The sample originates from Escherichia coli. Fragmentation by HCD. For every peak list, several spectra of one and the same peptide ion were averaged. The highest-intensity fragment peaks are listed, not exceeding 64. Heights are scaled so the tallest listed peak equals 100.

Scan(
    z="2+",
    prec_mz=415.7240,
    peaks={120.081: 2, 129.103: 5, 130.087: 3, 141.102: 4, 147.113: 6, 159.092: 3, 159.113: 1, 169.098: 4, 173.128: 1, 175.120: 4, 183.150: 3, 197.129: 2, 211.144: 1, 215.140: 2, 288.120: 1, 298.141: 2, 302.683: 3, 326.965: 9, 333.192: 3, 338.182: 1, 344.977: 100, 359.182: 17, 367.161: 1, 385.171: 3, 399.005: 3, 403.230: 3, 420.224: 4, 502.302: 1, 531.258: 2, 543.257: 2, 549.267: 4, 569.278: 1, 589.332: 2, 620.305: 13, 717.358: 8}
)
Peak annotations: y1 +K (147.113), y2 +W (333.192), y3 +S (420.224), y4 +E (549.267), y5 +A (620.305), y6 +P (717.358), y6++ (359.182), b2 +LP (211.144), y1-H2O (129.103), y1-NH3 (130.087), y4-H2O (531.258), a2 (183.150), int AES (288.120), int PAE (298.141), int PAES (385.171), immonium W (159.092)
Top candidate: LPAESWK
Certainty: firm, 99%
Mods: none; Molecular formula: C39H59N9O11; Explained intensity: 34%; Bond coverage: 6 of 6; Order taken from the database: none